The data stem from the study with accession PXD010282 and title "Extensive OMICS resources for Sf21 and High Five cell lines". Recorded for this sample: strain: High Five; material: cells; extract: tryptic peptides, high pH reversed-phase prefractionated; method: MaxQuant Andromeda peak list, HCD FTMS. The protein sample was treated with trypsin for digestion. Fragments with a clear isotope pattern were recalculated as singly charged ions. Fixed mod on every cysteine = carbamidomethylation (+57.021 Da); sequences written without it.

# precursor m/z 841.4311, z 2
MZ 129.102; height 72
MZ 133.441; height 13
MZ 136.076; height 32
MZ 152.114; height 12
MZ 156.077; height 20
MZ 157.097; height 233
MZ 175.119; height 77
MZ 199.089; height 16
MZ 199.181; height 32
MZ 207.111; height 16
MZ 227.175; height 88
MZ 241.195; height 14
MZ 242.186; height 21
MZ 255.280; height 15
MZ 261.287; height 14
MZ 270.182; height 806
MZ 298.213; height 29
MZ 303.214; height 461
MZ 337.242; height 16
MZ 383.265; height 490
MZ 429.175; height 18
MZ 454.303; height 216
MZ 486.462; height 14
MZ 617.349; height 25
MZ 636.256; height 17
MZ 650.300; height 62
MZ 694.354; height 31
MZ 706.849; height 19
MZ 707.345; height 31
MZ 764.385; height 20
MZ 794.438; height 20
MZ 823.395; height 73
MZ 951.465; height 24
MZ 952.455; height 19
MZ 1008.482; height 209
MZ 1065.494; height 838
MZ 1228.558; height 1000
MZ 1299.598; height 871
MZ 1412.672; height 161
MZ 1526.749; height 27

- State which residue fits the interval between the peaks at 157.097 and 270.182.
  The observed gap, 113.085, agrees with the residue mass of leucine or isoleucine (L/I), 113.084.

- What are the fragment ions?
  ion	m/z
y1	175.119
y2	303.214
y5	694.354
y6	823.395
y7	951.465
y8	1008.482
y9	1065.494
y10	1228.558
y11	1299.598
y11(2+)	650.300
y12	1412.672
y12(2+)	706.849
b1	157.097
b2	270.182
b3	383.265
b4	454.303
a1	129.102
a2	242.186
internal LL-28	199.181
internal LL	227.175
internal LLA	298.213
Y immonium	136.076
y12(2+) iso1	707.345

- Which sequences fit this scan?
  (carb)-LLLAYGGQEFEDKR
Confidence: fairly confident

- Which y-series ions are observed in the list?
  y1, y2, y5, y6, y7, y8, y9, y10, y11 and y12.

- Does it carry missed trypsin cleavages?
  It contains 1, located after K13.

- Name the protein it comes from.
  glutathione transferase (LOC113497263, A0A7E5VWQ0, Trichoplusia ni), residues 20 to 33.